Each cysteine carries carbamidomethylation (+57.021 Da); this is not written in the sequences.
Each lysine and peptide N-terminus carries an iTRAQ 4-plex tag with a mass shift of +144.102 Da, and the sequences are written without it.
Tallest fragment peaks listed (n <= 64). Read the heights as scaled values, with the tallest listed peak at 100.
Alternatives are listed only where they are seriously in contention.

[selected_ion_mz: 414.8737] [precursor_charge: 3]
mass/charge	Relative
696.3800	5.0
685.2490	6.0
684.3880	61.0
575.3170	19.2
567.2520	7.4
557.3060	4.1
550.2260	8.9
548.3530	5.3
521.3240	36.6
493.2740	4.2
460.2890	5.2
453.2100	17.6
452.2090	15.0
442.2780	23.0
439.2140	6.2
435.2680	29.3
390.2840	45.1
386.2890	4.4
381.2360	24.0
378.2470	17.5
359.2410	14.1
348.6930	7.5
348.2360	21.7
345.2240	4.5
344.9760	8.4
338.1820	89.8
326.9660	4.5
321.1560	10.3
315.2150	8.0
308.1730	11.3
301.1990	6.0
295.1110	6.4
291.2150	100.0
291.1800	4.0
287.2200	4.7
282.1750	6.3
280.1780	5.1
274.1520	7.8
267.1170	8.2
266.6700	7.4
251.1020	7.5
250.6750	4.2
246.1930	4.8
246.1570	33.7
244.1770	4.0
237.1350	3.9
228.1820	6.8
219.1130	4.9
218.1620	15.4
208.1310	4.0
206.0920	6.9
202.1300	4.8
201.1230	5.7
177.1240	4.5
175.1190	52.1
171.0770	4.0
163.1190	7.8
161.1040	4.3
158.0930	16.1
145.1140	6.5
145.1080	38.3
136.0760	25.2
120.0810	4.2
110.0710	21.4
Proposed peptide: TLTDTNDYR
Estimated probability: 0.99
Formula: C49[13C]3H83N14[15N]O20
Bond coverage: 8 of 8
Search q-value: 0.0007
Order not shown by the fragments: none
Ions assigned:
* 175.1190 = y1
* 338.1820 = y2
* 453.2100 = y3
* 567.2520 = y4
* 246.1570 = b1
* 359.2410 = b2
* 460.2890 = b3
* 575.3170 = b4
* 158.0930 = y1-17
* 321.1560 = y2-17
* 550.2260 = y4-17
* 442.2780 = b3-18
* 557.3060 = b4-18
* 218.1620 = a1
* 136.0760 = immonium Y
* 145.1080 = cleaved tag

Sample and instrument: The sample comes from Mus musculus. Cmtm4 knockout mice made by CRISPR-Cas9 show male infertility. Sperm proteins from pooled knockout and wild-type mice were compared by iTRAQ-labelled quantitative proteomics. Experimental condition: material: sperm; itraq mix: Cmtm4 knockout and wild type. Enzymatic digestion was performed using trypsin. Source instrument: Q Exactive.